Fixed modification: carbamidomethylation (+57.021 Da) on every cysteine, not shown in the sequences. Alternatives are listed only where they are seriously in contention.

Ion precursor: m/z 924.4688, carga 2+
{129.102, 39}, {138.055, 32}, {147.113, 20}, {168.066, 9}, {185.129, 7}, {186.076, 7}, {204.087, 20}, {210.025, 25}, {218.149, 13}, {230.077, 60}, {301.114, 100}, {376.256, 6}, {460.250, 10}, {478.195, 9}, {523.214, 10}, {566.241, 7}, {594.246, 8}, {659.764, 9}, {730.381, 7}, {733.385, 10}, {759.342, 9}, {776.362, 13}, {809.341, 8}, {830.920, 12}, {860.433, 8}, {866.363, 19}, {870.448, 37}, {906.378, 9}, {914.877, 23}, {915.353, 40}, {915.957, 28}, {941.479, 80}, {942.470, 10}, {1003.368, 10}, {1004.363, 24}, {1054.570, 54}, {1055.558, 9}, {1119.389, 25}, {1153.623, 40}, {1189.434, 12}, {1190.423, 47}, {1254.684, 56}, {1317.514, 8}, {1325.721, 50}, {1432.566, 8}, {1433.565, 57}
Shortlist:
#1 TSGNYATVIAHNQDTKK (firm, 99%)
Monoisotopic mass: 1846.9173 Da; Precursor error: +3.1 ppm; Cleavages seen: 9 of 16; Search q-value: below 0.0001; Order not shown by the fragments: T1-Y5, N12-D14, T15-K16
Peaks accounted for: 941.479 is y8 | 1254.684 is y11 | 1054.570 is y9 | 1325.721 is y12 | 1153.623 is y10 | 129.102 is y1-H2O | 870.448 is y7 | 915.957 is p-NH3²⁺ | 147.113 is y1 | 776.362 is b8-H2O | 523.214 is b5 | 733.385 is y6 | 594.246 is b6 | 376.256 is y3

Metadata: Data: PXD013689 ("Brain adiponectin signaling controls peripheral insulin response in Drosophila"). The specimen is from Drosophila melanogaster. Co-immunoprecipitation mass spectrometry was used to find endogenous interactors of the Drosophila adiponectin receptor (AdipoR). Myc-tagged AdipoR was pulled down with anti-Myc beads from larvae that express it ubiquitously. Wild-type larvae and larvae expressing an unrelated Myc-tagged seven-pass membrane protein (Smo-myc) served as negative controls, and co-expression with human adiponectin served as a positive control, each in triplicate. Recorded for this sample: material: whole larvae lysate; extract: anti-Myc immunoprecipitation. Cleavage enzyme: trypsin. Mass spectrometer: Q Exactive.